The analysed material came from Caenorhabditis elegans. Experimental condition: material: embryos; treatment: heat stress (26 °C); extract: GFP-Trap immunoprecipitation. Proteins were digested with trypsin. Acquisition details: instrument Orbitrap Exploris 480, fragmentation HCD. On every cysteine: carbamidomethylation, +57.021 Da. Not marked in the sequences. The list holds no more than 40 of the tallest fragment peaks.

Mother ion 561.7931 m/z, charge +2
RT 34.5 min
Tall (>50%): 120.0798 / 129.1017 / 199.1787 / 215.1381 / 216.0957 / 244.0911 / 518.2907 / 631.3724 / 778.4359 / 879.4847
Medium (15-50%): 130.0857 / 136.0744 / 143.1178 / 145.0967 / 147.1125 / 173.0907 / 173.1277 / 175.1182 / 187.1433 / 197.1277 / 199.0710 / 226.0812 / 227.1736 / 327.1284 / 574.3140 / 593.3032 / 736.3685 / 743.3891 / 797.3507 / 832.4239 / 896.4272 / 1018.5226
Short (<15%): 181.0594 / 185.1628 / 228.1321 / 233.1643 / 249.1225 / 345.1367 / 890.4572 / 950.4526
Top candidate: NETFLGNSLK
Posterior probability: 0.99
Modifications: none
Elemental formula: C49H79N13O17
Theoretical neutral mass: 1121.5717 Da
Mass error: -0.0 ppm
Matched intensity: 50%
Bond coverage: 5 of 9
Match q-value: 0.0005
Organism: Caenorhabditis elegans
Neutral mass: 1121.572 Da
Order not fixed by the main ion series: N1-E2, G6-L9
Interpreted peaks:
147.1125,y1
518.2907,y5
631.3724,y6
778.4359,y7
879.4847,y8
244.0911,b2
345.1367,b3
129.1017,y1-H2O
130.0857,y1-NH3
226.0812,b2-H2O
327.1284,b3-H2O
216.0957,a2
249.1225,int. TF
120.0798,F immonium